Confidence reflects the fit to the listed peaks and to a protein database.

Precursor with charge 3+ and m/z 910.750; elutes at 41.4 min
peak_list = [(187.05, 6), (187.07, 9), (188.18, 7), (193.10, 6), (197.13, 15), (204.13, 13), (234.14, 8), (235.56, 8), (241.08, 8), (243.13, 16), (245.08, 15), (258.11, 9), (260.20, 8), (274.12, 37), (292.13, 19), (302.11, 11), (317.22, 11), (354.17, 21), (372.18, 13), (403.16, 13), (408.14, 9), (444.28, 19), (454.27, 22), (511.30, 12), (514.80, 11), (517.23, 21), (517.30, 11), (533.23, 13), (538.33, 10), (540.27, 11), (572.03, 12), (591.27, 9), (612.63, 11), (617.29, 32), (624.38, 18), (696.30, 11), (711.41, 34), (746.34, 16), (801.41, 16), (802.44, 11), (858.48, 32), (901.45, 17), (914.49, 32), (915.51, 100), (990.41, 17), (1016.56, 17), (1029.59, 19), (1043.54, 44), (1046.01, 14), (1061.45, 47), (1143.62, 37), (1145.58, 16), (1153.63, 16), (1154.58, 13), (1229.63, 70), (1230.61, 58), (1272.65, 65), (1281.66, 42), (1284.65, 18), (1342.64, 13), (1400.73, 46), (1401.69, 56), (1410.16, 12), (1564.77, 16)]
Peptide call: (ac)-M(ox)SFGEIEEDAYQEDLGFSLGHLGK
Reliability: 0.99
Monoisotopic mass: 2729.2167 Da; Intensity explained: 36%; Taxon: Homo sapiens; Residues the ladder does not order: M1-Y11, G23-K24
Identified fragments:
y_9	915.51
y_12	1272.65
y_13	1400.73
int SFG-H2O	274.12
y_11	1143.62
y_7	711.41
y_8	858.48
y_4	454.27
int EIE-H2O	354.17
int SFG	292.13
y_6	624.38
int EIE	372.18
y_2	204.13
y_5	511.30
y_3	317.22
y_10^2	514.80

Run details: The origin of the sample is Homo sapiens. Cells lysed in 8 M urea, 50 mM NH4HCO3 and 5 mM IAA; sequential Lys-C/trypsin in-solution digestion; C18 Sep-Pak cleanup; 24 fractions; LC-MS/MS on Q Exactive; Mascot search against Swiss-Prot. The sample: run type: fraction series; strain: MHCC97H; material: cells; health: hepatocellular carcinoma; method: Q Exactive, data-dependent LC-MS/MS; fraction: fraction 4. Fragmentation type: HCD.